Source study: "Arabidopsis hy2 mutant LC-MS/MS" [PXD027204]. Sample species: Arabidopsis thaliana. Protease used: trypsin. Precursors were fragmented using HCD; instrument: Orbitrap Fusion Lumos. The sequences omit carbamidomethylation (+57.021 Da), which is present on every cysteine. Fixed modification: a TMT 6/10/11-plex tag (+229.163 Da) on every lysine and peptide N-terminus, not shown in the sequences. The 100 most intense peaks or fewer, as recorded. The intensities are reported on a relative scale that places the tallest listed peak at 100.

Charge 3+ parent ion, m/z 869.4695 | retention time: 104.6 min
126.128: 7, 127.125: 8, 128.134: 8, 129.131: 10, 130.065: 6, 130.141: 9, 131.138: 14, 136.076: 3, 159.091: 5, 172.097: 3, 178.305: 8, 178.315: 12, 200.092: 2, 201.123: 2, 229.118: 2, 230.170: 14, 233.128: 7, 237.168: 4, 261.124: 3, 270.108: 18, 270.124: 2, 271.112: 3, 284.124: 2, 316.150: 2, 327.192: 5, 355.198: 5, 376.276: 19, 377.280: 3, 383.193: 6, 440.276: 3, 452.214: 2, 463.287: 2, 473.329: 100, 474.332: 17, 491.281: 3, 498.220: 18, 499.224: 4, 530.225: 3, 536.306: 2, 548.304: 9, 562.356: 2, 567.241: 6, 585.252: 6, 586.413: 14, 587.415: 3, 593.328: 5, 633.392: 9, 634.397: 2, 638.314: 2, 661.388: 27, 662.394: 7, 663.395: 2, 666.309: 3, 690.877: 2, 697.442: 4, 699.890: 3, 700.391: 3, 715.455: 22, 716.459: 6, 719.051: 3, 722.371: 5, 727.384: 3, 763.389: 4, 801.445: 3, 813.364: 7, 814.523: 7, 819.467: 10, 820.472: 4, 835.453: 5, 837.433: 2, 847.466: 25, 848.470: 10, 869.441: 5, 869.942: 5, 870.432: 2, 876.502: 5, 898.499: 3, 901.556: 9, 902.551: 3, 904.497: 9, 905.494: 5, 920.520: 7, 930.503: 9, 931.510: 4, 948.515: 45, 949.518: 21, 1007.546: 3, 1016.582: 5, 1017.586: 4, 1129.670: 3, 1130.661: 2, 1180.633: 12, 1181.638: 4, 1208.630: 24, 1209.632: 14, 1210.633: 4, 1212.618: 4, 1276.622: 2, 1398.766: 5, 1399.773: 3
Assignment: GGFGLWTPYPGDLDSVELPK (prob. 99%)
PTMs: only the fixed ones | Calculated mass: 2605.3834 Da | Error: +1.3 ppm | Intensity explained: 81% | Bonds covered: 14 of 19 | Measured neutral mass: 2605.387 Da | Order not fixed by the main ion series: G1-F3, P8-Y9, P10-D12
Fragment assignments: 126.128 is tag reporter, 127.125 is tag reporter, 128.134 is tag reporter, 129.131 is tag reporter, 130.141 is tag reporter, 131.138 is tag reporter, 136.076 is imm(Y), 159.091 is imm(W), 201.123 is internal-DL-CO, 229.118 is internal-DL, 230.170 is intact tag, 233.128 is internal-PY-CO, 237.168 is y2 2+, 261.124 is internal-PY, 270.108 is internal-PGD, 271.112 is internal-PGD M+1, 316.150 is internal-LDS, 376.276 is y1, 377.280 is y1 M+1, 383.193 is internal-PGDL, 463.287 is a3, 473.329 is y2, 474.332 is y2 M+1, 491.281 is b3, 498.220 is internal-PGDLD, 499.224 is internal-PGDLD M+1, 530.225 is internal-PYPGD, 548.304 is b4, 585.252 is internal-PGDLDS, 586.413 is y3, 587.415 is y3 M+1, 633.392 is a5, 634.397 is a5 M+1, 661.388 is b5, 662.394 is b5 M+1, 663.395 is b5 M+2, 690.877 is y11-H2O 2+, 697.442 is y4-H2O, 699.890 is y11 2+, 700.391 is y11 2+ M+1, 715.455 is y4, 716.459 is y4 M+1, 814.523 is y5, 819.467 is a6, 820.472 is a6 M+1, 847.466 is b6, 848.470 is b6 M+1, 901.556 is y6, 902.551 is y6 M+1, 920.520 is a7, 930.503 is b7-H2O, 931.510 is b7-H2O M+1, 948.515 is b7, 949.518 is b7 M+1, 1016.582 is y7, 1017.586 is y7 M+1, 1129.670 is y8, 1180.633 is a9, 1181.638 is a9 M+1, 1208.630 is b9, 1209.632 is b9 M+1, 1210.633 is b9 M+2, 1398.766 is y11, 1399.773 is y11 M+1